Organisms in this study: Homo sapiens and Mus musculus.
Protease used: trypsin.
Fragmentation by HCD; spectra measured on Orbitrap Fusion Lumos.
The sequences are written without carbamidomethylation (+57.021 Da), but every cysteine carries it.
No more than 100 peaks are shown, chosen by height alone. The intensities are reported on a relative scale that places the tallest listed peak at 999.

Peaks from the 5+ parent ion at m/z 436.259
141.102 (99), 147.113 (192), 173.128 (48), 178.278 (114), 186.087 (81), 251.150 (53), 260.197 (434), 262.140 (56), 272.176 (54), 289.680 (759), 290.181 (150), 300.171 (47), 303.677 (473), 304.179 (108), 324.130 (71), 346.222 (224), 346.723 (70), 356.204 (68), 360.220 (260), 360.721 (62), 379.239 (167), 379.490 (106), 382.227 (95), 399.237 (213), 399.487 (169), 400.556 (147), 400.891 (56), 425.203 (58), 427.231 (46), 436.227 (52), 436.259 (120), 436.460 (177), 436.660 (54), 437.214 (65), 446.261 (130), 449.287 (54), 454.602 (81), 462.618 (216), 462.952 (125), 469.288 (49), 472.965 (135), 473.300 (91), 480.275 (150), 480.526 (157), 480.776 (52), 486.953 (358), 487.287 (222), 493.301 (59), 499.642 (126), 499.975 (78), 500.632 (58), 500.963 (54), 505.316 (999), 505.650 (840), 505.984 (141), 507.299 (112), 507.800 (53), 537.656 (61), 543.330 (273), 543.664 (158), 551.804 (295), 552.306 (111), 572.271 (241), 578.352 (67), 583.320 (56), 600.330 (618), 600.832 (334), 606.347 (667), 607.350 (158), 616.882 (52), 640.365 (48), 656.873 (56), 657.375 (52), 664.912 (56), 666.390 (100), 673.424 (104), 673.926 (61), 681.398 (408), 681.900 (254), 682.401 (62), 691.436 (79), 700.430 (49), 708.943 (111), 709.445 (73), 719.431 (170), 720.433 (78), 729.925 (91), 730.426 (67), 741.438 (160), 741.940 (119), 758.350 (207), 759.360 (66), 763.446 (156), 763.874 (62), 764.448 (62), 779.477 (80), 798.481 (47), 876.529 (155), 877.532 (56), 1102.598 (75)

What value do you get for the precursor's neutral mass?
2176.259 Da, i.e. (m/z − 1.00728) × 5.

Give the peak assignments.
b5 606.35, b5²⁺ 303.68, y2 260.20, y12²⁺ 681.40, y13³⁺ 486.95, b6²⁺ 360.22, y12²⁺ M+1 681.90, y13³⁺ M+1 487.29, y1 147.11, parent⁵⁺ M+1 436.46, b6 719.43, b13²⁺ 741.44, b5 M+1 607.35, y4 446.26, parent⁵⁺ 436.26, b13²⁺ M+1 741.94, b5²⁺ M+1 304.18, internal PVRLAE 666.39, y13²⁺ 729.93, y12³⁺ 454.60, a6 691.44, b6 M+1 720.43, internal HAD 324.13, b3 356.20, a5 578.35, y13²⁺ M+1 730.43, internal LHAD 437.21, y12²⁺ M+2 682.40, b6²⁺ M+1 360.72, y5 583.32, parent⁵⁺ M+2 436.66, b4 469.29, b7-H2O 798.48

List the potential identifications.
AQRLHLPPVRLAELHADLK
Reliability: 0.99